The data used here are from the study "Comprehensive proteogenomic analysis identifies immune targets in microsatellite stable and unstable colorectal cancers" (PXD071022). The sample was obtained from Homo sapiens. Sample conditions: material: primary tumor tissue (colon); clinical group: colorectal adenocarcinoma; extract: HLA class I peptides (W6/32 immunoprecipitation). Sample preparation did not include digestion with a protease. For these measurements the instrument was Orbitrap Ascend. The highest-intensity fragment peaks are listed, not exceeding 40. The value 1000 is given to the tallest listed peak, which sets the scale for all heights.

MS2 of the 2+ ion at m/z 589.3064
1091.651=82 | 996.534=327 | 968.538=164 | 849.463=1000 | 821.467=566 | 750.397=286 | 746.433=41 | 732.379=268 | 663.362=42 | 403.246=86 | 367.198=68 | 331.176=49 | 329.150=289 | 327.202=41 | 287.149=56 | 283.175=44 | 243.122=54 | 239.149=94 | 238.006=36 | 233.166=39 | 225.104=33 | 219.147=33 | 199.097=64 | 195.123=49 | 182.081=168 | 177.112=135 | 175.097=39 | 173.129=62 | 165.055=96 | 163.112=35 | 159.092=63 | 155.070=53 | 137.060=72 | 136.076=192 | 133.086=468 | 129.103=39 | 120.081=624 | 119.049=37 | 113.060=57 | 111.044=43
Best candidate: RVFPYSVFY
Reliability: 0.99
Competing matches: nothing close
PTMs: none | Theoretical neutral mass: 1176.5968 Da | Matched intensity: 69% | From protein: NPC intracellular cholesterol transporter 1 (NPC1, O15118) | Species: Homo sapiens | Precursor neutral mass: 1176.598 Da | Order not fixed by the main ion series: R1-F3, P4-Y5
Assigned peaks:
120.081 Imm-F
136.076 Imm-Y
182.081 y1
239.149 b2-NH3
329.150 y2
403.246 b3
663.362 b5
732.379 b6-H2O
750.397 b6
821.467 a7
849.463 b7
968.538 a8
996.534 b8